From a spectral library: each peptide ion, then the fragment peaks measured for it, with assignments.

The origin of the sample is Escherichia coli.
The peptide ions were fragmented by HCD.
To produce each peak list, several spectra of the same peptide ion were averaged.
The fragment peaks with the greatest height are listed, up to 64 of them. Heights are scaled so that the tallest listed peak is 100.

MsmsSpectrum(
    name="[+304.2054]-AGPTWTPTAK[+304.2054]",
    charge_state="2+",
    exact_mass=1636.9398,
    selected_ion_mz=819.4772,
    mzs=[104.0534,110.0720,139.0872,141.0942,141.1027,143.1009,143.1108,145.1008,145.1105,147.1092,149.1172,150.0800,157.0980,158.0820,159.0924,159.1048,160.0884,161.1112,162.0954,163.0987,163.1119,165.1185,166.1025,172.1171,175.1204,176.1154,178.1309,188.1113,190.1281,194.1256,201.1841,203.1844,205.1913,216.0988,218.1218,219.1944,221.1951,223.2019,267.1417,276.1681,303.1955,304.2273,305.2107,307.2109,320.2233,323.2214,348.2519,376.2484,394.2983,415.1860,433.2685,451.3175,467.3155,485.3251,522.3531,631.3701,720.4587,789.4506,817.4515,900.4892,918.4970,1205.6757,1262.7018,1333.7396],
    intensities=[9,16,21,19,19,42,14,63,21,37,24,7,12,14,7,9,13,19,18,54,33,22,75,16,19,50,8,8,10,31,100,30,31,8,66,70,20,25,35,31,7,9,40,14,18,29,9,77,50,7,31,43,8,39,11,11,46,10,15,9,18,9,15,29],
    ion=["","","","","","","","","","","","","","","Imm-W","","","","","","","","","","","","","","","","","","","","","","","","","","","","tag ion","","","","a1","b1","","","b2","y1","","","y2","b4","y4","a5","b5","b6-H2O","b6","y8","y9",""]
)
Estimated confidence: confident, 99%

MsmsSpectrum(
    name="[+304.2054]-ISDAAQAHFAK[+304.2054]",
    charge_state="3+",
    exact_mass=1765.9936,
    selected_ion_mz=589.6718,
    mzs=[101.0717,101.0884,102.0558,110.0721,129.1029,130.0869,139.0873,141.0937,141.1030,143.1005,143.1099,145.1008,145.1104,147.1090,149.1171,153.1090,157.0979,159.1046,161.1113,162.0951,163.0985,163.1118,165.1184,166.0619,166.1022,175.1202,181.1091,192.0782,200.1039,201.1840,203.1845,205.1913,209.1046,219.1941,221.1952,223.2017,233.1318,257.1400,259.0942,261.1012,274.1042,285.1354,305.2105,345.1405,346.1999,381.7183,390.3004,403.7449,418.2958,451.3170,473.2037,522.3547,535.7975,549.7966,620.3551,669.4247,675.3593,691.3928,731.9037,762.4313,779.4590,806.4836,890.4894,961.5273],
    intensities=[10,1,1,100,2,1,6,4,5,8,3,9,6,9,5,2,5,4,6,4,17,7,6,2,22,4,4,1,3,28,9,10,5,20,6,7,2,4,4,3,2,4,10,1,4,4,2,7,13,18,1,20,4,4,14,15,1,13,3,12,2,5,12,13],
    ion=["Imm-Q","","","Imm-H","","","","","","","","","","","","","","","","","","","","","","","int(AH-CO)","","int(AQ)","","","","int(AH)","","","","","int(HF-CO)","","","int(SDA)","int(HF)","tag ion","int(SDAA)","","","a1","y4++","b1","y1","","y2","","b8++","b3","y3","y10++","b4","","b5","","y4","b6","b7"]
)
Estimated confidence: confident, 99%

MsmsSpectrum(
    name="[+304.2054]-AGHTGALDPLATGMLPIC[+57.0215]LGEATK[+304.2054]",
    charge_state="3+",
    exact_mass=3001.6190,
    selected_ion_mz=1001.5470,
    mzs=[104.0542,110.0724,133.0442,139.0878,141.1034,143.1012,145.1014,145.1110,147.1096,149.1179,163.1123,166.1032,183.1508,201.1849,203.1853,205.1919,211.1458,219.1953,221.1958,223.2026,230.1147,246.1289,274.1242,280.1682,282.1841,305.2125,364.7050,365.2215,371.1778,376.2493,400.2242,418.2965,433.2716,440.2534,451.3198,456.7658,484.2650,505.2747,514.2806,542.3409,552.3675,562.8077,570.3333,605.3513,619.3483,620.3439,623.4058,646.8666,654.8691,671.3869,696.3883,705.3948,724.8981,733.9051,752.4473,799.4381,809.4725,912.5255,922.5602,1027.5540,1082.5881,1237.6996,1292.7279,1597.8372],
    intensities=[9,12,8,7,5,10,13,5,10,6,6,5,42,22,6,6,26,21,5,6,7,10,8,7,10,12,8,10,21,11,16,8,6,7,26,5,6,13,100,6,20,43,12,20,46,6,20,6,27,5,26,8,28,24,7,17,31,13,11,70,13,6,40,5],
    ion=["Imm-M","Imm-H","Imm-C(cam)","","","","","","","","","","int(PL-CO)","","","","int(PL)","","","","int(TGA)","int(IC[+57.0215]-CO)","int(IC[+57.0215])","","int(PLA)","tag ion","b5++","","int(PIC[+57.0215])","b1","b6++","","b2","int(PLATG)","y1","b7++","int(LPIC[+57.0215])","b8-H2O++","b8++","a3","y2","b9++","b3","","b10++","","y3","y9++","b11++","b4","b12-H2O++","b12++","b13-H2O++","b13++","y4","b6","y5","b7","y6","b8","y7","b10","y9","b14"]
)
Estimated confidence: confident, 99%